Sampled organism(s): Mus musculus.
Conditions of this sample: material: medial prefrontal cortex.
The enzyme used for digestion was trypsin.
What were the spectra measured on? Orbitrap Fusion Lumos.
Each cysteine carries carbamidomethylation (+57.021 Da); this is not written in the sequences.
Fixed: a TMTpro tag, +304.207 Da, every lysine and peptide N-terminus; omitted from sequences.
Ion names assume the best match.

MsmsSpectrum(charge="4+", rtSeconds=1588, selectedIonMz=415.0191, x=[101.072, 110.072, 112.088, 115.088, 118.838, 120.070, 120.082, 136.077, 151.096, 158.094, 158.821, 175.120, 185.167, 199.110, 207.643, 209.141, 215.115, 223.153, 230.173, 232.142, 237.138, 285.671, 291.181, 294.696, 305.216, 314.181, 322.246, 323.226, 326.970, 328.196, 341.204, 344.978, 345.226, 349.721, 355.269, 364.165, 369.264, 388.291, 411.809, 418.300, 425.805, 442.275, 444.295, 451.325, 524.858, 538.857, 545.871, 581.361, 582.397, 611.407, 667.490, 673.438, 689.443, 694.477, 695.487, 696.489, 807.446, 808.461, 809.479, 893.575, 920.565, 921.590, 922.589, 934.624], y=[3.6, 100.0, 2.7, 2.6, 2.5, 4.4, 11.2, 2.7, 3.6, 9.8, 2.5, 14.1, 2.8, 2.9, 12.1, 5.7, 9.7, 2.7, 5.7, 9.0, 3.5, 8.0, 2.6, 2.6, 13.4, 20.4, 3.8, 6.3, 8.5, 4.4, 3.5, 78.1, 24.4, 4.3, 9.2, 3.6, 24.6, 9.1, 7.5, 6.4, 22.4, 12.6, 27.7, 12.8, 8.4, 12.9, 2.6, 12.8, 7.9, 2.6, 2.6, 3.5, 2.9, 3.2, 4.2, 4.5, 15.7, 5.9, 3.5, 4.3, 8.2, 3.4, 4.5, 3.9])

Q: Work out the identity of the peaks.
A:
y1 175.120
y2 232.142
y3 345.226
y4 444.295
y5 581.361
y5(2+) 291.181
y7 807.446
b1(2+) 369.264
b2(2+) 425.805
b4(2+) 538.857
y1-NH3 158.094
y2-NH3 215.115
y3-NH3 328.196
HV-CO internal 209.141
HV internal 237.138
PEH internal 364.165
imm H 110.072
imm R-NH3 112.088
intact tag 305.216

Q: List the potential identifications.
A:
1) KIPEHVLGR: near certain

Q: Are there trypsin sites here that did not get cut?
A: After K1; 1 in total.

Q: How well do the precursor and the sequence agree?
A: The m/z calculates to 415.0156, so the error is +8.5 ppm.

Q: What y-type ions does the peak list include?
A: y1, y2, y3, y4, y5 and y7.